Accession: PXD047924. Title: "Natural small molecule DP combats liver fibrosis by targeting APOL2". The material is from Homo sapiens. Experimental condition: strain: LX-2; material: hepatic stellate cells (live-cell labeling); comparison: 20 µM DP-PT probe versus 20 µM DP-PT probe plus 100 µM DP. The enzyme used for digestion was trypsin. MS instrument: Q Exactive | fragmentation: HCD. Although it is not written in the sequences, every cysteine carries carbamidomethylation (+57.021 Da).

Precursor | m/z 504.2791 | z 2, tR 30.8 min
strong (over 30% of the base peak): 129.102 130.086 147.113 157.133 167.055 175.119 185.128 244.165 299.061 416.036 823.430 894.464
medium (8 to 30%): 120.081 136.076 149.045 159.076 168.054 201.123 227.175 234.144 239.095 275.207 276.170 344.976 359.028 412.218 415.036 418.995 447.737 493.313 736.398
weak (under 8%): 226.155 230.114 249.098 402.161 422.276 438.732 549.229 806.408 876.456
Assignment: LASNEAFKK (99%)
Elemental formula: C45H74N12O14
Bond coverage: 7 of 8
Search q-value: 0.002
Protein match: B-cell receptor-associated protein 31 (BCAP31, P51572)
Residues: 130-138
Protein's organism: Homo sapiens
Measured neutral mass: 1006.544 Da
Ions assigned:
120.081  imm(F)
129.102  y(1)-H2O
130.086  y(1)-NH3
147.113  y(1)
157.133  a(2)
159.076  int. AS
185.128  b(2)
244.165  a(3)
275.207  y(2)
276.170  int. FK
402.161  int. ASNE
412.218  y(7)++
422.276  y(3)
438.732  y(8)-H2O++
447.737  y(8)++
493.313  y(4)
736.398  y(6)
806.408  y(7)-NH3
823.430  y(7)
876.456  y(8)-H2O
894.464  y(8)